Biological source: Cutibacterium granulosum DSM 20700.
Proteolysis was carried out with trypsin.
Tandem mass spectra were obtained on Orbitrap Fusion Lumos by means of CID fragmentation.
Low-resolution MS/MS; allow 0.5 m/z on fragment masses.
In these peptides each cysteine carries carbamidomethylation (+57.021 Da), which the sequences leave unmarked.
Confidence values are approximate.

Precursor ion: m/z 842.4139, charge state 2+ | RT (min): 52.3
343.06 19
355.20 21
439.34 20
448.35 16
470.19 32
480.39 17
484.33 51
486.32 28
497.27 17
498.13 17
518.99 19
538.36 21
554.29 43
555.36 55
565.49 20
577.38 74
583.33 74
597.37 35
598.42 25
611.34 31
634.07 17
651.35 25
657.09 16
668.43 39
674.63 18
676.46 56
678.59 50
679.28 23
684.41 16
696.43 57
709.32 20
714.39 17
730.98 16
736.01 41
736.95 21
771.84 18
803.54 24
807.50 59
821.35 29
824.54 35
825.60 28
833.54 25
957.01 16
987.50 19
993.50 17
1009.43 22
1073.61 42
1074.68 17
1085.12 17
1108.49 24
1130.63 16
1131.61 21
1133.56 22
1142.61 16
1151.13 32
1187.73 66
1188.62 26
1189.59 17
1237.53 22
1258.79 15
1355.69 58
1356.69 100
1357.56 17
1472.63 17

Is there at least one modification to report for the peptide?
Nope.

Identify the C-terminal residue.
K, lysine.

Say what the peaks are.
- y4, 448.35
- y5, 577.38
- y6, 676.46
- y9, 1073.61
- y10, 1130.63
- y11, 1187.73
- y12, 1258.79
- y13, 1355.69
- y13^2, 678.59
- y14^2, 736.01
- b5, 497.27
- b6, 554.29
- b7, 611.34
- b5-17, 480.39
- a7, 583.33
- prec-18^2, 833.54
- y9 13C, 1074.68
- y11 13C, 1188.62

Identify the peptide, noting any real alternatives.
- VNDPAGGSFYVESLTK | secure

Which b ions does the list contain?
b5, b6 and b7.

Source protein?
Methylmalonyl-CoA mutase small subunit (H641_07692, U1GBT3), residues 392 to 407 (shared; other genes: 1).

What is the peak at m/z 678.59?
It is y13^2 at m/z 678.59: the last 13 residues (PAGGSFYVESLTK), charge 2+.